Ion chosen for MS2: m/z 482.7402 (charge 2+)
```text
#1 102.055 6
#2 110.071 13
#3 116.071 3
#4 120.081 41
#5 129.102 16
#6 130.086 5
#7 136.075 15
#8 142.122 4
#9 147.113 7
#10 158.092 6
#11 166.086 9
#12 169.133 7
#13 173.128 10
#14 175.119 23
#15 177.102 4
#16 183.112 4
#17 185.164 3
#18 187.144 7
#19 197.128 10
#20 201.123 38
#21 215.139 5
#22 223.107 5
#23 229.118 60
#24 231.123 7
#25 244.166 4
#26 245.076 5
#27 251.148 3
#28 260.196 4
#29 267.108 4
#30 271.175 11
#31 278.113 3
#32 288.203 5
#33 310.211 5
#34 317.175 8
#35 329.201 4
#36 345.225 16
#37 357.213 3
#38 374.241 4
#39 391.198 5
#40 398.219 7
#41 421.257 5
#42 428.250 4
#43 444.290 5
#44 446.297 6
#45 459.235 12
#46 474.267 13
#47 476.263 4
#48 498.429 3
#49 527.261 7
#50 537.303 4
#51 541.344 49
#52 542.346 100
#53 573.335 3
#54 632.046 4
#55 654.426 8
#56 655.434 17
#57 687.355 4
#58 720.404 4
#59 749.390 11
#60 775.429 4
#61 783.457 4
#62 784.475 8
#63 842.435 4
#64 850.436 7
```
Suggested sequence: EDFVEAVR
Chance of being right: 95%
Not ruled out: none
Modified residues: none
Chemical formula: C42H65N11O15
Error: -0.3 ppm
Explained intensity: 17%
Cleavages seen: 5 of 7
Measured neutral mass: 963.466 Da
Fragment matches:
102.06 a1
120.08 imm F
158.09 y1-NH3
175.12 y1
245.08 b2
345.23 y3
474.27 y4
573.34 y5
720.40 y6

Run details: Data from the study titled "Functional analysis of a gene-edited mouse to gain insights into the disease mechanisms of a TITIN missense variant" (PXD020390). Species sampled: Mus musculus. Experimental condition: material: heart. The proteins had been digested by trypsin. Spectrometer: Q Exactive.